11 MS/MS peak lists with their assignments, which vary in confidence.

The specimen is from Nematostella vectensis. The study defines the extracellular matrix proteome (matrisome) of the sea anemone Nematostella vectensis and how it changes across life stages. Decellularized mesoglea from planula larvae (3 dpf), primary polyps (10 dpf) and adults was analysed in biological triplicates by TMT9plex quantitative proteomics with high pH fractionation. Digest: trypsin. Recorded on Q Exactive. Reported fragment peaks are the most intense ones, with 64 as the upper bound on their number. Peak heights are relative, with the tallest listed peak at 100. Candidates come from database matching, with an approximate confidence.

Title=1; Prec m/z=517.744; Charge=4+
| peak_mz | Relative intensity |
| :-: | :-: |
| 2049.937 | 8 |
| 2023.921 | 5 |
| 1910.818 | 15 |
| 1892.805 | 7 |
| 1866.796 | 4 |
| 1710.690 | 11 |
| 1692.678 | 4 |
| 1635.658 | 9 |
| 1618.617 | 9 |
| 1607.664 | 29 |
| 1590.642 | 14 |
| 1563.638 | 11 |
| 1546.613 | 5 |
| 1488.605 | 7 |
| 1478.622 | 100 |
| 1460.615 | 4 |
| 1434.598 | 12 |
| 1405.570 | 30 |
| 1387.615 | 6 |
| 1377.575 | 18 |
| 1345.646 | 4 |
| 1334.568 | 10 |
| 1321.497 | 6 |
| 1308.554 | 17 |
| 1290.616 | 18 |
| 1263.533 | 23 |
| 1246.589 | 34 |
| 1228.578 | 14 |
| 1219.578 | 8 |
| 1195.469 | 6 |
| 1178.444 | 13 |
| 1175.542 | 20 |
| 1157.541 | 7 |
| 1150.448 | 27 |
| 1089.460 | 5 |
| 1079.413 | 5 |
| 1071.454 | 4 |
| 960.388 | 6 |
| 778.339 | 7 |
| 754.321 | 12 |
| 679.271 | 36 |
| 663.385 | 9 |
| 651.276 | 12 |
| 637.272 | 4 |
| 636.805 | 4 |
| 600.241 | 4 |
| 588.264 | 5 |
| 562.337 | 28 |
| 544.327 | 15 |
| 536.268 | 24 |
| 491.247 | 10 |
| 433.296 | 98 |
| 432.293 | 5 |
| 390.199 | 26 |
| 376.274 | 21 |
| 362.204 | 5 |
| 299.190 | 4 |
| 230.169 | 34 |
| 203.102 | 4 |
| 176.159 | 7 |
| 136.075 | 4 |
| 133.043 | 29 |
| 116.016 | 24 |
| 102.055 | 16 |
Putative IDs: unidentified
Precursor neutral mass: 2066.947 Da

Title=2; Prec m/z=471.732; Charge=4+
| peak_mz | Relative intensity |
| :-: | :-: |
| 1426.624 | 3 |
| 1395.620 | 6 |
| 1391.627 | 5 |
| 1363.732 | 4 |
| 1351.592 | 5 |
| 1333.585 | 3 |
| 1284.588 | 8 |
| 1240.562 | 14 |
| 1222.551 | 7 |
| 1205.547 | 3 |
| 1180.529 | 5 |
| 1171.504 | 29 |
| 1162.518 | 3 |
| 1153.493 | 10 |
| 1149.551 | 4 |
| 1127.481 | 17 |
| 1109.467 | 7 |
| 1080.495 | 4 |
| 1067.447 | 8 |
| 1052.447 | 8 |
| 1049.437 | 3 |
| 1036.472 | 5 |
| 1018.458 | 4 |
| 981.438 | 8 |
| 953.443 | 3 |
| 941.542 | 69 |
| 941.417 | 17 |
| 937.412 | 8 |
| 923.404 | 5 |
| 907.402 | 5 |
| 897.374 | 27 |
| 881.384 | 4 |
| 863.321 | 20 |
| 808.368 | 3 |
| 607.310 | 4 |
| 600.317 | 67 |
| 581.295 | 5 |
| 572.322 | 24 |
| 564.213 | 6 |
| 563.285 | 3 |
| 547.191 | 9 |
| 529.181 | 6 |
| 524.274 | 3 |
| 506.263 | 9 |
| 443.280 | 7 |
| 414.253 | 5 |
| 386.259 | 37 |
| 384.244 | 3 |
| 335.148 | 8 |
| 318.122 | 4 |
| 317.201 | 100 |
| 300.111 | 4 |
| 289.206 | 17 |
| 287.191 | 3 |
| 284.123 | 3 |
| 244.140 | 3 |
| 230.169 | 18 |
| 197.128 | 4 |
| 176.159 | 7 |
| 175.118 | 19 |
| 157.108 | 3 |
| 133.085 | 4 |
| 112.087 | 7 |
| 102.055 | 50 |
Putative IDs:
- (tmt)-SPGEITELILDNC(cam)R with a calcium ion in place of two protons (+37.947 Da); the site is not settled (90%)
Organism: Nematostella vectensis
Precursor neutral mass: 1882.899 Da
Fragment ions:
- 102.055: immonium E
- 112.087: immonium R-NH3
- 157.108: y1-H2O
- 175.118: y1
- 230.169: whole tag
- 284.123: int. PGE
- 289.206: a1
- 317.201: b1
- 318.122: y2-NH3
- 335.148: y2
- 386.259: a2
- 414.253: b2
- 443.280: a3
- 547.191: y4-NH3
- 564.213: y4
- 572.322: a4
- 600.317: b4
- 953.443: a7
- 981.438: b7
- 1052.447: y8-H2O
- 1153.493: y9-H2O
- 1171.504: y9
- 1284.588: y10
- 1395.620: y11-H2O

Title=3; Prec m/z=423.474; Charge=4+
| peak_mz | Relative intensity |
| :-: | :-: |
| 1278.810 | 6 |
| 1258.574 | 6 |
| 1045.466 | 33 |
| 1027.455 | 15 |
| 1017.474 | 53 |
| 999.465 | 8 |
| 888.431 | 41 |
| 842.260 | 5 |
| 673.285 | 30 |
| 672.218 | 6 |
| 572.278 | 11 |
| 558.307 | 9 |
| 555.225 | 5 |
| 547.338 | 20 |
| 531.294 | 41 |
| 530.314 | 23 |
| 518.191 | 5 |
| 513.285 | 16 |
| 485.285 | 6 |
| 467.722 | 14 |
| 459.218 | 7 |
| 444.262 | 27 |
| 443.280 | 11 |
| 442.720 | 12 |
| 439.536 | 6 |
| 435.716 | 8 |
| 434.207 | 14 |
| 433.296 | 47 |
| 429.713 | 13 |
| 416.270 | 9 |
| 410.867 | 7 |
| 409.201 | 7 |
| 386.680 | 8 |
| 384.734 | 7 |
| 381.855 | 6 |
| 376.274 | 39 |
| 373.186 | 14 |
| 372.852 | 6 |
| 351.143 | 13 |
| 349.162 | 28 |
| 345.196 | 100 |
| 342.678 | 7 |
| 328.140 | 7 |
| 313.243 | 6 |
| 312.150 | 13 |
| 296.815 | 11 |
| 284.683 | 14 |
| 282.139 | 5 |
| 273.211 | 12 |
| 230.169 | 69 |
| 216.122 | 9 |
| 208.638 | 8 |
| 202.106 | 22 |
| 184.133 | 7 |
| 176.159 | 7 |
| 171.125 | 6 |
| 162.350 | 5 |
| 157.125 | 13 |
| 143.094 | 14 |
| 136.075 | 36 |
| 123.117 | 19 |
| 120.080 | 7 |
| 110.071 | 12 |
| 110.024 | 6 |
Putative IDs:
- (tmt)-DVSLYAEVNGK(tmt) with a calcium ion in place of two protons (+37.947 Da) (unlocalised) (90%)
Precursor neutral mass: 1689.867 Da
Fragment ions:
- 136.075: immonium Y
- 208.638: y2-NH3^2+
- 230.169: whole tag
- 345.196: b1
- 376.274: y1
- 416.270: a2
- 433.296: y2
- 434.207: y6-NH3^2+
- 442.720: y6^2+
- 444.262: b2
- 513.285: b3-H2O
- 530.314: y3-NH3
- 531.294: b3
- 547.338: y3
- 572.278: y8-NH3^2+
- 1017.474: a7
- 1027.455: b7-H2O
- 1045.466: b7
- 1258.574: b9

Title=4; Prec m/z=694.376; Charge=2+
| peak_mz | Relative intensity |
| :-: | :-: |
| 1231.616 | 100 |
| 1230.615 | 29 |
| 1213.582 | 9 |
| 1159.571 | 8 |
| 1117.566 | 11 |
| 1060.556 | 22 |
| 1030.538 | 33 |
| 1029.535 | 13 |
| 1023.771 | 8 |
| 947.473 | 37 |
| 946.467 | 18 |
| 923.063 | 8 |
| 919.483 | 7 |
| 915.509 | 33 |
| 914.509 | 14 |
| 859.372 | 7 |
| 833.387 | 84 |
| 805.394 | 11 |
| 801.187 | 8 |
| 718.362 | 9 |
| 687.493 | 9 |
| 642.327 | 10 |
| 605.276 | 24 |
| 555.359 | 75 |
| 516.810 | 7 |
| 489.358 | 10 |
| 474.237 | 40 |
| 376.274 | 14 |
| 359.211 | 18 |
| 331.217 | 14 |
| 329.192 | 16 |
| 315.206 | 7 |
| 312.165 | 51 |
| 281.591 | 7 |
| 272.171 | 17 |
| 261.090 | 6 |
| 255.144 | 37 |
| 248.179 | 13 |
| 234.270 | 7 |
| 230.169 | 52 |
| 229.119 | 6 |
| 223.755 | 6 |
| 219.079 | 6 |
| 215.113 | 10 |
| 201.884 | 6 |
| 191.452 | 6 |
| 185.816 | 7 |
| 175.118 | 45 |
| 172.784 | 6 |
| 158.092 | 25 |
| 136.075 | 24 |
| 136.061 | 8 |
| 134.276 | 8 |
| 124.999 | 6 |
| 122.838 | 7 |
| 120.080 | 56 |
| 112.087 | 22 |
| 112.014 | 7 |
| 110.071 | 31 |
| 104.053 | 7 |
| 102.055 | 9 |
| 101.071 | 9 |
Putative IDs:
- (tmt)-EDMIDLLGPR (99%)
Calculated mass: 1386.7380 Da
Explained intensity: 50%
Organism: Nematostella vectensis
Precursor neutral mass: 1386.737 Da
Fragment ions:
- 102.055: immonium E
- 104.053: immonium M
- 112.087: immonium R-NH3
- 158.092: y1-NH3
- 175.118: y1
- 229.119: int. ID
- 230.169: whole tag
- 255.144: y2-NH3
- 272.171: y2
- 312.165: y3-NH3
- 329.192: y3
- 331.217: a1
- 359.211: b1
- 474.237: b2
- 555.359: y5
- 605.276: b3
- 718.362: b4
- 805.394: a5
- 833.387: b5
- 914.509: y8
- 946.467: b6
- 1029.535: y9

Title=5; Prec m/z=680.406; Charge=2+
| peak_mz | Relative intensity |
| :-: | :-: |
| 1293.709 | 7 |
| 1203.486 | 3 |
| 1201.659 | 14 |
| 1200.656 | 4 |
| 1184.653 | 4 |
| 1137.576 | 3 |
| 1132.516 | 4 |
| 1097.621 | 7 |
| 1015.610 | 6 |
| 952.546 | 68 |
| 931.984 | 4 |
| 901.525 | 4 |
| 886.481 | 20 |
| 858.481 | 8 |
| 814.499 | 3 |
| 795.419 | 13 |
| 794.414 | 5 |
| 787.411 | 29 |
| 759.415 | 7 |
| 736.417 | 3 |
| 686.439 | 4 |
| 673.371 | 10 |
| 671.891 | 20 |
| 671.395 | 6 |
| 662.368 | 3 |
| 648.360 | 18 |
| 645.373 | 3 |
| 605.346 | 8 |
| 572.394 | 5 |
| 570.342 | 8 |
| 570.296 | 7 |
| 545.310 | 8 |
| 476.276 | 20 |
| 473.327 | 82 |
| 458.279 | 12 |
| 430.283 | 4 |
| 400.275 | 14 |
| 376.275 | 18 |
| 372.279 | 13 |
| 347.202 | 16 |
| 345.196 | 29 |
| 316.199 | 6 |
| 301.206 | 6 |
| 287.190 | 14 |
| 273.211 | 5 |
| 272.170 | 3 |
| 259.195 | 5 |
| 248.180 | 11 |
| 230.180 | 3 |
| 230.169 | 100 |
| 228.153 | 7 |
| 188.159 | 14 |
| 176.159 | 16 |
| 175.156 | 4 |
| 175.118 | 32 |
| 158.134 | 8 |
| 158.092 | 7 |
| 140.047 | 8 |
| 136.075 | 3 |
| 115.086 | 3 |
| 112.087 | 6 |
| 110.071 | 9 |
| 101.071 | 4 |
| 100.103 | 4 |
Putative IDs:
- (tmt)-DLSQNVPK(tmt) selected as M+1 (99%)
Calculated mass: 1357.7971 Da
Explained intensity: 47%
Precursor neutral mass: 1358.797 Da (M+1 peak)
Fragment ions:
- 101.071: immonium Q
- 230.169: whole tag
- 345.196: b1
- 376.275: y1
- 430.283: a2
- 458.279: b2
- 473.327: y2
- 545.310: b3
- 572.394: y3
- 645.373: a4
- 671.395: prec-NH3^2+
- 671.891: prec-NH3^2+ iso1
- 673.371: b4
- 686.439: y4
- 759.415: a5
- 787.411: b5
- 814.499: y5
- 858.481: a6
- 886.481: b6
- 901.525: y6

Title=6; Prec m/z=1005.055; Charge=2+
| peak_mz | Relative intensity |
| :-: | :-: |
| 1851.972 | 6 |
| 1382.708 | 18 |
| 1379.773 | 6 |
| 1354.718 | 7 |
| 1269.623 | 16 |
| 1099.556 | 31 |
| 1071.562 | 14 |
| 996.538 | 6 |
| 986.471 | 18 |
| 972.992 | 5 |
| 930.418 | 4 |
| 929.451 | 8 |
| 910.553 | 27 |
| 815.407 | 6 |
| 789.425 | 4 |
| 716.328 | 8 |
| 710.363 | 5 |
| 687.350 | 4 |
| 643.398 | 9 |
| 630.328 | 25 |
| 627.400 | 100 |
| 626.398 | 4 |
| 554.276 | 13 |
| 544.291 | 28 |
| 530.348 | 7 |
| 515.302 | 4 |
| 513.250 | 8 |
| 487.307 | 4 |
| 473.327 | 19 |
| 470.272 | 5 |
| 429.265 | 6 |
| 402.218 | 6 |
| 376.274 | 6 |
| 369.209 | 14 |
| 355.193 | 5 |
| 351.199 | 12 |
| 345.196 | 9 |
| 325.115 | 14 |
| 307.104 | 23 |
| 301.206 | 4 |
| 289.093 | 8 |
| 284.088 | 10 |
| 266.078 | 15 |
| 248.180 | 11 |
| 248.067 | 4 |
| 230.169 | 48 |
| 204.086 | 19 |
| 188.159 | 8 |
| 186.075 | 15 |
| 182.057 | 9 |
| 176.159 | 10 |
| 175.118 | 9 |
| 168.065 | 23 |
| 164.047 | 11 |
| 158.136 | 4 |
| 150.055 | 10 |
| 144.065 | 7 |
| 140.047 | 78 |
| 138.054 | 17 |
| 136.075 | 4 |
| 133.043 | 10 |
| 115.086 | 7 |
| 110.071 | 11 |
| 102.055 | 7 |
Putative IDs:
- (tmt)-DGLDGQNGLP(ox)GIPGPK(tmt) (75%)
Precursor neutral mass: 2008.095 Da
Fragment ions:
- 230.169: whole tag
- 345.196: b1
- 376.274: y1
- 402.218: b2
- 473.327: y2
- 487.307: a3
- 515.302: b3
- 530.348: y3
- 627.400: y4
- 630.328: b4
- 687.350: b5
- 815.407: b6
- 910.553: y7
- 929.451: b7
- 986.471: b8
- 996.538: prec-NH3^2+
- 1071.562: a9
- 1099.556: b9
- 1269.623: b11
- 1354.718: a12
- 1379.773: y12
- 1382.708: b12

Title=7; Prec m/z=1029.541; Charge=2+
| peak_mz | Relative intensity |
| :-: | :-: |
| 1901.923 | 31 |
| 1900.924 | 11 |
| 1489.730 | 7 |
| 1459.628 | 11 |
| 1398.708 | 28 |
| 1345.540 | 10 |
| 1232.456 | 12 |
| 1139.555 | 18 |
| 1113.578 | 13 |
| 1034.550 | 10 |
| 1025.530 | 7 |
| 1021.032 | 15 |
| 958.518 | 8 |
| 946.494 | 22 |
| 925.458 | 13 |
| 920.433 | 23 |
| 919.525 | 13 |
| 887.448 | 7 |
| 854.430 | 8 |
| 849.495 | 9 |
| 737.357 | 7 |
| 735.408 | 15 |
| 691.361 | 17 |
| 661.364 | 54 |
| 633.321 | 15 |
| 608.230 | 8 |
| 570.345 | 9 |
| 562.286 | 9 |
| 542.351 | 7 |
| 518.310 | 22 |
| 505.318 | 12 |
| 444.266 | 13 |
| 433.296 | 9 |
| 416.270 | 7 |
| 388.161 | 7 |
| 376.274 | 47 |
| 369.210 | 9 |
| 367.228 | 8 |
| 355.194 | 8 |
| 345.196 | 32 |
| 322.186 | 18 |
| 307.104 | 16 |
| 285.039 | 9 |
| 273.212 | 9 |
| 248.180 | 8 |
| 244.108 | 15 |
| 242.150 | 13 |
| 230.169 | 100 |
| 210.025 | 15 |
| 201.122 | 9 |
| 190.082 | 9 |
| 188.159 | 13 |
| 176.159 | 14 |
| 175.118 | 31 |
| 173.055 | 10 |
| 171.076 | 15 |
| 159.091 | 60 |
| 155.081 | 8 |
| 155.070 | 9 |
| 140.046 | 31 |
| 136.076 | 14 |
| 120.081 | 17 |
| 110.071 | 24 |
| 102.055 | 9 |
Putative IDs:
- (tmt)-DVGW(kyn)YAVDAITEEK(tmt) (90%)
Calculated mass: 2057.0723 Da
Explained intensity: 38%
Organism: Nematostella vectensis
Precursor neutral mass: 2057.067 Da
Fragment ions:
- 102.055: immonium E
- 136.076: immonium Y
- 159.091: immonium W
- 230.169: whole tag
- 345.196: b1
- 376.274: y1
- 416.270: a2
- 444.266: b2
- 505.318: y2
- 691.361: b4
- 735.408: y4
- 854.430: b5
- 919.525: y6
- 925.458: b6
- 1021.032: prec-NH3^2+
- 1034.550: y7
- 1139.555: b8

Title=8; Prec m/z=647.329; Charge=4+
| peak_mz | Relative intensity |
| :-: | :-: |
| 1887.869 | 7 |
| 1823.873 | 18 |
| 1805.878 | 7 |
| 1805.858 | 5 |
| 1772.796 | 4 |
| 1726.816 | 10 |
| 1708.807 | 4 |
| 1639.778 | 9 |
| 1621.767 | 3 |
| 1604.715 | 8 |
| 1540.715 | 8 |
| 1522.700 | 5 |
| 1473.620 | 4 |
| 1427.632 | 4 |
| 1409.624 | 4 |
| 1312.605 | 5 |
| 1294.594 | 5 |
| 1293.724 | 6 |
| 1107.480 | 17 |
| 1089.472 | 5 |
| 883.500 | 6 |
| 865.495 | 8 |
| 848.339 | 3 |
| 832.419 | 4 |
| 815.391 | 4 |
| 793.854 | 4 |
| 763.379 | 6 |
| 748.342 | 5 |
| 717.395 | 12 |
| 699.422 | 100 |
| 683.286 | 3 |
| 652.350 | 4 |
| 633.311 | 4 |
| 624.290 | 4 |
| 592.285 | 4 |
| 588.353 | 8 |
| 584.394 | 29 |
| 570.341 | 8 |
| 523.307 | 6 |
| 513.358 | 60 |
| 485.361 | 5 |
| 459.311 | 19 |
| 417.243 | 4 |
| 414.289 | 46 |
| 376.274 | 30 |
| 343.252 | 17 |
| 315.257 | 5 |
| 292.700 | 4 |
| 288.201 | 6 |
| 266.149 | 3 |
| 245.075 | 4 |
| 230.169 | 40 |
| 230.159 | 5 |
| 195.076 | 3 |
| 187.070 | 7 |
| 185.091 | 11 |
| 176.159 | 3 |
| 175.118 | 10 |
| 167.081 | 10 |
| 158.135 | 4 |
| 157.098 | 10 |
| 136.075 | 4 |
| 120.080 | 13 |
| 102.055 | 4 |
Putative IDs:
- (tmt)-LAVADPSVLDELSLDEEM(ox)K(tmt) plus a calcium ion in place of two protons (+37.947 Da), site not determined (90%)
Precursor neutral mass: 2585.287 Da
Fragment ions:
- 102.055: immonium E
- 157.098: int. PS-CO
- 167.081: int. PS-H2O
- 185.091: int. PS
- 187.070: int. AD
- 230.169: whole tag
- 245.075: int. DE
- 315.257: a1
- 343.252: b1
- 376.274: y1
- 414.289: b2
- 459.311: y2-CH4SO
- 485.361: a3
- 513.358: b3
- 523.307: y2
- 584.394: b4
- 588.353: y3-CH4SO
- 592.285: y8-CH4SO^2+
- 624.290: y8^2+
- 652.350: y3
- 699.422: b5
- 717.395: y4-CH4SO
- 763.379: y4-H2O
- 793.854: y11-H2O^2+
- 865.495: b7-H2O
- 883.500: b7
- 1312.605: y9-CH4SO
- 1427.632: y10-CH4SO
- 1473.620: y10-H2O
- 1540.715: y11-CH4SO
- 1604.715: y11
- 1639.778: y12-CH4SO
- 1726.816: y13-CH4SO
- 1772.796: y13-H2O
- 1823.873: y14-CH4SO
- 1887.869: y14

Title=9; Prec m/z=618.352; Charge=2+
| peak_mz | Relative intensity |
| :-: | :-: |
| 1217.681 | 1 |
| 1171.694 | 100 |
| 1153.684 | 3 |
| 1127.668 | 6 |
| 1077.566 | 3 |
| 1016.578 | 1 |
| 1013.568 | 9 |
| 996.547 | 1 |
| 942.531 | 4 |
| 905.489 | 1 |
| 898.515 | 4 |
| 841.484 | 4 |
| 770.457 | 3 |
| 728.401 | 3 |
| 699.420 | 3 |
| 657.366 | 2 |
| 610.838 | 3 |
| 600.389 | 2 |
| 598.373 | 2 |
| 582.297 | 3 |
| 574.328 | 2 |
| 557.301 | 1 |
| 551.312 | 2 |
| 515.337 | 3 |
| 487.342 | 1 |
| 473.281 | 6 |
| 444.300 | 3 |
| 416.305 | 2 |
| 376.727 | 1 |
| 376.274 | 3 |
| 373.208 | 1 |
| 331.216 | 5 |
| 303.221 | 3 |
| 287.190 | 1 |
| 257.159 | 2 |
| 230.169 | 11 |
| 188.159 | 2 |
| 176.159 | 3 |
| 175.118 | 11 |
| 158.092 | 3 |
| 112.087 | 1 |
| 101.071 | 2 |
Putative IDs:
- (tmt)-LSSNSSVVGR selected as M+1 (55%)
- (tmt)-GISMRMRR (5%)
Precursor neutral mass: 1234.689 Da (M+1 peak)
Fragment ions under the best match:
- 112.087: immonium R-NH3
- 158.092: y1-NH3
- 175.118: y1
- 230.169: whole tag

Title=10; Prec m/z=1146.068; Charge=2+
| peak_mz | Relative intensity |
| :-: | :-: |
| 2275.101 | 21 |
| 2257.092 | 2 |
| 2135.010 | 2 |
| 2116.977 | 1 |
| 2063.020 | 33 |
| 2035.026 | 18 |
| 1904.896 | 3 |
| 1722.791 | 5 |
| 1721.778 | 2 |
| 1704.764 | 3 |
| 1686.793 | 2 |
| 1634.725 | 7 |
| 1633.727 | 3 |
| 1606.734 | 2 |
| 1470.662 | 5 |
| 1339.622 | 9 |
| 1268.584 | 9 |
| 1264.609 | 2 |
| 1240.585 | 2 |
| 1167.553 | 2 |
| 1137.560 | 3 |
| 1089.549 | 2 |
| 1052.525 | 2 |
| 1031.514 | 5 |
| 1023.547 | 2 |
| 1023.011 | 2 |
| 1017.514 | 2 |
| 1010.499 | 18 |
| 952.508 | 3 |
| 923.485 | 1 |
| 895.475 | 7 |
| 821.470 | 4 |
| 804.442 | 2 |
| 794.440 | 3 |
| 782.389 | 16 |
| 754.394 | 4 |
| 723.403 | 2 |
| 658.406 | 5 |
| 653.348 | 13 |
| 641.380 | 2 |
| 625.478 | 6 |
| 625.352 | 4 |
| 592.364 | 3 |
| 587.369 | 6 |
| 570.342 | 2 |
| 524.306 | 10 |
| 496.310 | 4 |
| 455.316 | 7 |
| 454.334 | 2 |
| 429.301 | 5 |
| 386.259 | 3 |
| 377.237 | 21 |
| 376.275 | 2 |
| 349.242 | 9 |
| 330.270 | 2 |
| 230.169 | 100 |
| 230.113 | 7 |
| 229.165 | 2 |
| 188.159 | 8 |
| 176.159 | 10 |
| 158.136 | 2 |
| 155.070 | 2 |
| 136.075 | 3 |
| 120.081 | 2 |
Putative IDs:
- (tmt)-FFEELDEEAMYAK(tmt)PN (99%)
Calculated mass: 2290.1233 Da
Explained intensity: 64%
Organism: Nematostella vectensis
Precursor neutral mass: 2290.121 Da
Fragment ions:
- 120.081: immonium F
- 136.075: immonium Y
- 230.113: y2
- 230.169: whole tag
- 349.242: a1
- 377.237: b1
- 496.310: a2
- 524.306: b2
- 570.342: y3-NH3
- 587.369: y3
- 592.364: int. YAK(tmt)
- 625.352: a3
- 641.380: y4-NH3
- 653.348: b3
- 658.406: y4
- 723.403: int. MYAK(tmt)
- 754.394: a4
- 782.389: b4
- 804.442: y5-NH3
- 821.470: y5
- 895.475: b5
- 952.508: y6
- 1010.499: b6
- 1023.547: y7
- 1031.514: b13^2+
- 1137.560: prec-NH3^2+
- 1240.585: a8
- 1264.609: y9-NH3
- 1268.584: b8
- 1339.622: b9
- 1470.662: b10
- 1633.727: b11
- 1704.764: b12

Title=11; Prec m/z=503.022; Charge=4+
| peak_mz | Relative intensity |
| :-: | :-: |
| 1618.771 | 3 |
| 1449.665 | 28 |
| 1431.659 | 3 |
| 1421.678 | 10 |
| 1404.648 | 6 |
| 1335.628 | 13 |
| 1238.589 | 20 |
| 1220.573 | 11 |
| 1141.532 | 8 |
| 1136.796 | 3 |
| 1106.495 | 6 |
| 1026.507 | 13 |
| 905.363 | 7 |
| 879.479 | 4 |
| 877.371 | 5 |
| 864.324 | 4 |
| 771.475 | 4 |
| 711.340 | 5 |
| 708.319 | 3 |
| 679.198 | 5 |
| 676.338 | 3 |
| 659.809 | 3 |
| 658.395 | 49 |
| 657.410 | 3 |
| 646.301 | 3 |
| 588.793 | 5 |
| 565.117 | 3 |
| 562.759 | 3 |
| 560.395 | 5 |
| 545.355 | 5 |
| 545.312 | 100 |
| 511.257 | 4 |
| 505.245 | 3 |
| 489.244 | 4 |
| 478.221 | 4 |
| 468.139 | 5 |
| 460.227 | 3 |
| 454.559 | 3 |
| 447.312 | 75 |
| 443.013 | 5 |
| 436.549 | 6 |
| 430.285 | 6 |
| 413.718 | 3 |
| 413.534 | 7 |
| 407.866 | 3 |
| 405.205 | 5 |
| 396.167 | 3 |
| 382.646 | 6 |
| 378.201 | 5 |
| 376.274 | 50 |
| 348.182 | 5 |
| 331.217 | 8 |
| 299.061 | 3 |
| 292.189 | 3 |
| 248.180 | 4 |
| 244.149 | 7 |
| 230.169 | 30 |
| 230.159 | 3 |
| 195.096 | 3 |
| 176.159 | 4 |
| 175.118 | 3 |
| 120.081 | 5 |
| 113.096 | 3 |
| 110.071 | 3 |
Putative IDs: unidentified
Precursor neutral mass: 2008.059 Da